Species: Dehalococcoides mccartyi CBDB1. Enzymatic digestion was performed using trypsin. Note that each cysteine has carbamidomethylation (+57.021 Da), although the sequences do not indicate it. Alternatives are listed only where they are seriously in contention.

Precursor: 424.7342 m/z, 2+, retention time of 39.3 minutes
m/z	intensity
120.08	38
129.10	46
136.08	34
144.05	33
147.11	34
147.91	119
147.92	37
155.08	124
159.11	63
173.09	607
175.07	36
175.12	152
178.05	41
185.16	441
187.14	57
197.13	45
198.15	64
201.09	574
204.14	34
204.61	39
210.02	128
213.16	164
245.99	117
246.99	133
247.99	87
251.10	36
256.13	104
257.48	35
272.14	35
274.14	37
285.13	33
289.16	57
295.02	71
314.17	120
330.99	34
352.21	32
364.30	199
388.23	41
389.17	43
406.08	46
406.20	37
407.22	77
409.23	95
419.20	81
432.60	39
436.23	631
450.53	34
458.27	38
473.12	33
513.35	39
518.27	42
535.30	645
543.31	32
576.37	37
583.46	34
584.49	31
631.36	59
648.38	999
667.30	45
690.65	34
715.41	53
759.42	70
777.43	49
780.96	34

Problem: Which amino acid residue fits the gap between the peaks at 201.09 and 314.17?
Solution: The match is leucine or isoleucine (L/I): gap 113.08, residue mass 113.08.

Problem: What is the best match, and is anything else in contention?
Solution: AELVFNR [firm, 99%]

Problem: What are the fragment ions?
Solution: 120.08 = imm(F) | 173.09 = a2 | 175.12 = y1 | 185.16 = internal-LV-CO | 201.09 = b2 | 213.16 = internal-LV | 272.14 = y2-NH3 | 289.16 = y2 | 314.17 = b3 | 419.20 = y3-NH3 | 436.23 = y3 | 518.27 = y4-NH3 | 535.30 = y4 | 631.36 = y5-NH3 | 648.38 = y5 | 759.42 = y6-H2O | 777.43 = y6

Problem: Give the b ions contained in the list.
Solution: b2 and b3.